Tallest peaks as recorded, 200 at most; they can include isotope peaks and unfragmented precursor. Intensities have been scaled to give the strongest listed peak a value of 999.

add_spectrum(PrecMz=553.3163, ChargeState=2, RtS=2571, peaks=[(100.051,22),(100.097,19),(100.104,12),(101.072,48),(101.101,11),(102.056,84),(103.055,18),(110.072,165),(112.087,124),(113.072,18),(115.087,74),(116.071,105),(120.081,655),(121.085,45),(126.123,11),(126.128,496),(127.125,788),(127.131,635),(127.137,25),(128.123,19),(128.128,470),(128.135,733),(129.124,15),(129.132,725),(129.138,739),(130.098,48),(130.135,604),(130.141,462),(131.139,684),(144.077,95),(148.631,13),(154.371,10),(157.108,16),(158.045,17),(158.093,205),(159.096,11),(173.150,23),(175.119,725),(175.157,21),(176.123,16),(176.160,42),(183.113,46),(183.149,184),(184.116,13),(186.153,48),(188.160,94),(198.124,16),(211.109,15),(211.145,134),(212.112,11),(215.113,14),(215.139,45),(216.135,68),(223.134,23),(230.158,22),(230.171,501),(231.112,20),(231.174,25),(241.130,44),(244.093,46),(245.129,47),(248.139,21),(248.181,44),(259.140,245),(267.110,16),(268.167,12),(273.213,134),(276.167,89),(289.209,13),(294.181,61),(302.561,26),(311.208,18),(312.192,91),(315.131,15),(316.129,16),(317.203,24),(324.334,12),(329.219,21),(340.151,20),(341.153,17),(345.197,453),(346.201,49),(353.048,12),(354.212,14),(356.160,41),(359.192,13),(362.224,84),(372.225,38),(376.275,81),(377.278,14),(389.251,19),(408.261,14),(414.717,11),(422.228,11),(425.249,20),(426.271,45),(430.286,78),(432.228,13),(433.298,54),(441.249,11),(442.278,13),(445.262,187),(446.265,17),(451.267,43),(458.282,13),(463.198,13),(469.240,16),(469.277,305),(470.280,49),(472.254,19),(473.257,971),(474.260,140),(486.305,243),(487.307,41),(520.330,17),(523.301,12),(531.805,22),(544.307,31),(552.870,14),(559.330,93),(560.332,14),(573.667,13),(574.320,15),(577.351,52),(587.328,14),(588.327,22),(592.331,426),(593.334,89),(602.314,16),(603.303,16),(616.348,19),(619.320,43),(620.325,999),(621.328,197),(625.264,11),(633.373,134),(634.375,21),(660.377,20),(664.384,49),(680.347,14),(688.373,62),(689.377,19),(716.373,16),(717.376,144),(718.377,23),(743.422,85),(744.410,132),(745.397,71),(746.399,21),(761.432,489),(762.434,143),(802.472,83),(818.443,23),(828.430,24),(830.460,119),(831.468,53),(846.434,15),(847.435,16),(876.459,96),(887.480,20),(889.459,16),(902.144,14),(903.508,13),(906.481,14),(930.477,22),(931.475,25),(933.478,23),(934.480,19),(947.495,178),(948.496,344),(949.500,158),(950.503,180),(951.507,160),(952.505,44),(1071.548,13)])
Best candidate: (tmt)-DQFPLTR
Certainty: confident, 99%
Mods: a TMT 6/10/11-plex tag on the N-terminus; Share of listed intensity explained: 78%; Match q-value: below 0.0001; Order not shown by the fragments: none
Peak annotations:
b_3: 620.325
b_2: 473.257
reporter: 127.125
reporter: 129.138
reporter: 128.135
reporter: 129.132
y_1: 175.119
reporter: 131.139
Imm-F: 120.081
reporter: 127.131
reporter: 130.135
whole tag: 230.171
reporter: 126.128
y_6: 761.432
reporter: 128.128
reporter: 130.141
b_1: 345.197
a_3: 592.331
y_4-17: 469.277
y_2-17: 259.140
y_4: 486.305
y_1-17: 158.093
b_3 isotope: 621.328
a_2: 445.262
internal-PL-28: 183.149
b_4: 717.376
y_6 isotope: 762.434
b_2 isotope: 474.260
internal-PL: 211.145
y_5: 633.373
y_6-17: 744.410
Imm-R-17: 112.087
b_5: 830.460
internal-PLT: 312.192
a_3 isotope: 593.334
y_2: 276.167
y_6-18: 743.422
a_5: 802.472
internal-PLT-18: 294.181
b_5 isotope: 831.468
y_4-17 isotope: 470.280
b_1 isotope: 346.201
Imm-Q: 101.072
internal-FP: 245.129
Imm-F isotope: 121.085
internal-LT: 215.139
y_4 isotope: 487.307
y_3-17: 372.225
precursor-18^2+: 544.307
reporter: 127.137
whole tag isotope: 231.174
a_1: 317.203
b_4 isotope: 718.377
y_5 isotope: 634.375
y_5-17: 616.348
reporter: 128.123
y_3: 389.251
a_2 isotope: 446.265
b_3-18: 602.314
y_1 isotope: 176.123
b_3-17: 603.303
y_1-18: 157.108
reporter: 126.123
y_1-17 isotope: 159.096

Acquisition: The sample originates from Mus musculus. Conditions of this sample: material: skeletal muscle. Proteins were digested with trypsin. The data come from Q Exactive HF.